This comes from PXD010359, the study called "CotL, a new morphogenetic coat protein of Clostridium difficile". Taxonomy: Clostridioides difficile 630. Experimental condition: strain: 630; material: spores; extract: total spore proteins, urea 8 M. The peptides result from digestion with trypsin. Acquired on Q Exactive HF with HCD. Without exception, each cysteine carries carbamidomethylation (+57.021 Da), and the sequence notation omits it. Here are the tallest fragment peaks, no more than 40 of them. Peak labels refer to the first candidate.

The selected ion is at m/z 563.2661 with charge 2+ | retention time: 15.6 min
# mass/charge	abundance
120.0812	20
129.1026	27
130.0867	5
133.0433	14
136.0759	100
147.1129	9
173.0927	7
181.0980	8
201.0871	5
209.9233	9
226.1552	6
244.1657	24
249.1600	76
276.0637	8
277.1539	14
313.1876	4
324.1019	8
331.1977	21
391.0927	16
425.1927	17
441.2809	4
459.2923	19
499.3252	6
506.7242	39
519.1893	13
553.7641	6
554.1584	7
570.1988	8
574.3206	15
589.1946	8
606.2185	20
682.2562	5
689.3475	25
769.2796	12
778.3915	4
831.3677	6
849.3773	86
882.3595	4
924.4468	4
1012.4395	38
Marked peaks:
m/z 147.1129: y1
m/z 244.1657: y2
m/z 331.1977: y3
m/z 459.2923: y4
m/z 574.3206: y5
m/z 689.3475: y6
m/z 849.3773: y7
m/z 425.1927: y7++
m/z 1012.4395: y8
m/z 506.7242: y8++
m/z 277.1539: b2
m/z 882.3595: b7
m/z 129.1026: y1-H2O
m/z 130.0867: y1-NH3
m/z 226.1552: y2-H2O
m/z 313.1876: y3-H2O
m/z 441.2809: y4-H2O
m/z 831.3677: y7-H2O
m/z 249.1600: a2
m/z 276.0637: internal-CD
m/z 324.1019: internal-YC
m/z 391.0927: internal-CDD
m/z 519.1893: internal-CDDK
m/z 554.1584: internal-YCDD
m/z 133.0433: imm C(cam)
m/z 136.0759: imm Y
Suggested sequence: IYCDDKSPK (prob. 99%)
Modifications: only the fixed ones
Explained intensity: 83%
Bond coverage: 8 of 8
Observed mass: 1124.518 Da
Order taken from the database: none